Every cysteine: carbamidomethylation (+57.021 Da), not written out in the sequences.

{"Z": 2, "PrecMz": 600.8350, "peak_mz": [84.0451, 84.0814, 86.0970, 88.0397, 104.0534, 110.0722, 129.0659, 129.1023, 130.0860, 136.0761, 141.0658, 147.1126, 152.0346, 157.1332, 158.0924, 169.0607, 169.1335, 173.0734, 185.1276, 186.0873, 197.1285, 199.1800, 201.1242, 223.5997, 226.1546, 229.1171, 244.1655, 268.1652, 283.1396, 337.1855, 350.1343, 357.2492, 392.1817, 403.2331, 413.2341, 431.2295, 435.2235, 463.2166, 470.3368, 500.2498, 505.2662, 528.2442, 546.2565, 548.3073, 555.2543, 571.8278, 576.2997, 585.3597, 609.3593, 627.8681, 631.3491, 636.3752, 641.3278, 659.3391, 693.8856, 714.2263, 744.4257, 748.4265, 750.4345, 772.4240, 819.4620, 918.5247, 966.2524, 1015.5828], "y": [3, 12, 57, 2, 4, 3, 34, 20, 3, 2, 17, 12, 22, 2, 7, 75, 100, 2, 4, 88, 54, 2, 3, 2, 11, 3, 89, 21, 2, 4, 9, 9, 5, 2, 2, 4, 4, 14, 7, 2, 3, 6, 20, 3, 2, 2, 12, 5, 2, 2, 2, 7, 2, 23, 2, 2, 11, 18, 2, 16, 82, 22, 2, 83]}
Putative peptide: GQPVAYDLLPK
Confidence: 99%
Other candidates: none
Theoretical neutral mass: 1199.6550 Da; Precursor mass error: +0.4 ppm; Species: Nitrososphaera viennensis; Observed mass: 1199.655 Da
Ions assigned: 84.0451 imm Q-NH3; 84.0814 imm K-NH3; 86.0970 imm L/I; 88.0397 imm D; 129.1023 y1-H2O; 130.0860 y1-NH3; 136.0761 imm Y; 147.1126 y1; 158.0924 a2; 169.0607 b2-NH3; 169.1335 internal-PV-CO; 186.0873 b2; 197.1285 internal-PV; 201.1242 internal-DL-CO; 226.1546 y2-H2O; 229.1171 internal-DL; 244.1655 y2; 268.1652 internal-PVA; 283.1396 b3; 350.1343 internal-AYD; 357.2492 y3; 392.1817 internal-YDL; 431.2295 internal-PVAY; 463.2166 internal-AYDL; 470.3368 y4; 505.2662 internal-YDLL; 546.2565 internal-PVAYD; 585.3597 y5; 659.3391 internal-PVAYDL; 748.4265 y6; 819.4620 y7; 918.5247 y8; 1015.5828 y9

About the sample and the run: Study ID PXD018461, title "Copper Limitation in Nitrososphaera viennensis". Biological source: Nitrososphaera viennensis EN76. Biomass filtered, bead-beating lysis, TRIzol protein extraction, methanol/acetone wash, in-solution Lys-C/trypsin digestion, desalting; 0.5 µg peptides on EASY-Spray C18, label-free DDA HCD on Q Exactive Plus. Conditions of this sample: strain: EN76; material: cells; treatment: copper limitation (TETA chelator); time: 13 days; extract: TRIzol protein extract. Protein cleavage by trypsin. The mass spectrometer used for acquisition was Q Exactive Plus. Processing: isotope clusters collapsed and converted to charge 1; other peaks left as measured.